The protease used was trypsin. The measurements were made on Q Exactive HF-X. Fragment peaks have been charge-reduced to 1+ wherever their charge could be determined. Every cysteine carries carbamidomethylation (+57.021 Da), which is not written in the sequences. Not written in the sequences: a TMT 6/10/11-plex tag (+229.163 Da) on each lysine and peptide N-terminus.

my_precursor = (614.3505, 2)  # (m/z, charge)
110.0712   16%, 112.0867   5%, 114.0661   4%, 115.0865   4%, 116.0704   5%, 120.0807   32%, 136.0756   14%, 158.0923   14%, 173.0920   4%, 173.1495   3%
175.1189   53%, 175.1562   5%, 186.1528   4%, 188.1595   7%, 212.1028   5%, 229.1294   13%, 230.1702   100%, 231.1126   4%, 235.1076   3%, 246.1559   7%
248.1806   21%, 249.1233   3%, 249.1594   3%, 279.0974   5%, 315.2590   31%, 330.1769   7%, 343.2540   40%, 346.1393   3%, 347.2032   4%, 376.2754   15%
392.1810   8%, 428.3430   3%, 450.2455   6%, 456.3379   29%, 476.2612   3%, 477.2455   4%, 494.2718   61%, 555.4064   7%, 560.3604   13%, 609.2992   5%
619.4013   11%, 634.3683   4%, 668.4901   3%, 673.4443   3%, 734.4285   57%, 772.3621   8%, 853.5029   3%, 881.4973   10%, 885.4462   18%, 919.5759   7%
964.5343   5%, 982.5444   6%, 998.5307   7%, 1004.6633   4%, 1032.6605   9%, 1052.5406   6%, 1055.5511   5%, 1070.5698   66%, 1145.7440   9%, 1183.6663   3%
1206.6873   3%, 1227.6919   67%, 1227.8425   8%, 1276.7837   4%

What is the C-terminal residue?
That is arginine (R).

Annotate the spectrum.
y1 +R: 175.1189
y2 +A: 246.1559
y3 +T: 347.2032
y4 +F: 494.2718
y5 +D: 609.2992
y6 +Y: 772.3621
y7 +L: 885.4462
b1 +I: 343.2540
b2 +L: 456.3379
b3 +Y: 619.4013
b4 +D: 734.4285
b5 +F: 881.4973
b6 +T: 982.5444
y1-NH3: 158.0923
y2-NH3: 229.1294
y3-NH3: 330.1769
y4-H2O: 476.2612
y4-NH3: 477.2455
b6-H2O: 964.5343
a1: 315.2590
a2: 428.3430
a5: 853.5029
precursor: 1227.6919
internal TA: 173.0920
internal FT-H2O: 231.1126
internal FT: 249.1233
internal YD: 279.0974
internal LYD: 392.1810
imm R-NH3: 112.0867
imm F: 120.0807
imm Y: 136.0756
whole tag: 230.1702

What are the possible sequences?
  ILYDFTAR (prob. 99%)

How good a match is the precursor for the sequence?
Calculation gives m/z 614.3504, hence an error of +0.2 ppm.

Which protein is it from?
Epidermal growth factor receptor kinase substrate 8-like protein 2 (EPS8L2, Q9H6S3), residues 499 to 506.

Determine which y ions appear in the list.
y1, y2, y3, y4, y5, y6 and y7.